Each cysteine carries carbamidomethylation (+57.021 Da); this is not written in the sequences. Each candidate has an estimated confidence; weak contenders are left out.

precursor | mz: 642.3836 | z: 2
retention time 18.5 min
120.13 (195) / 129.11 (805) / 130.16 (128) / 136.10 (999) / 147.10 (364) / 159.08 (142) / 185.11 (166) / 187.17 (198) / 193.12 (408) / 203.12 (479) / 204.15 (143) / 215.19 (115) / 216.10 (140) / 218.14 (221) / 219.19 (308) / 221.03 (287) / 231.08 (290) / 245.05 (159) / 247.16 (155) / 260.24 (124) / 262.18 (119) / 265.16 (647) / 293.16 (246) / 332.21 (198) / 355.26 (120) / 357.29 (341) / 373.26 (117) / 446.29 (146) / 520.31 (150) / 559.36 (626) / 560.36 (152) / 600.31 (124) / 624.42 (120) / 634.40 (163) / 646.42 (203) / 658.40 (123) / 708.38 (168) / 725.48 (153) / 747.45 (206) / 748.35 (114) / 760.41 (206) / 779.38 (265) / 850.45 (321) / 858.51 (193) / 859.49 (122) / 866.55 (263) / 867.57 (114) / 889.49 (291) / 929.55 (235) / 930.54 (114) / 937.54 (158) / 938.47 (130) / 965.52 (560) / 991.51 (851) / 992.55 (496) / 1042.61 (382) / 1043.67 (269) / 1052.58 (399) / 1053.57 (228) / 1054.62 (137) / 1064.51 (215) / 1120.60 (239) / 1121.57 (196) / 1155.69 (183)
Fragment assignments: 147.10 (y(1) +K) | 218.14 (y(2) +A) | 559.36 (y(5) +PED) | 658.40 (y(6) +V) | 858.51 (y(8) +SL) | 929.55 (y(9) +A) | 1042.61 (y(10) +I) | 1155.69 (y(11) +I) | 355.26 (b(3) +KII) | 725.48 (b(7)) | 129.11 (y(1)-H2O) | 1120.60 (b(11)-NH3) | 560.36 (y(5) isotope) | 859.49 (y(8) isotope) | 930.54 (y(9) isotope) | 1043.67 (y(10) isotope) | 1121.57 (b(11)-NH3 isotope)
Interpretation: KIIASLVPEDAK, fairly high, 90%
Mods: none
Source protein: Transcription termination factor FttA (fttA, A9A2U6)
Organism: Nitrosopumilus maritimus
Neutral mass: 1282.753 Da
Residues the ladder does not order: S5-L6, P8-D10

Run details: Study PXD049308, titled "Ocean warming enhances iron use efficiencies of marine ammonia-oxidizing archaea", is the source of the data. The origin of the sample is Nitrosopumilus maritimus SCM1. Sample conditions: strain: SCM1; material: whole cells; medium: trace metal clean medium with 1 mM ammonia. The digesting enzyme was trypsin. The instrument used was Orbitrap Fusion. Fragment tolerance: 0.5 m/z.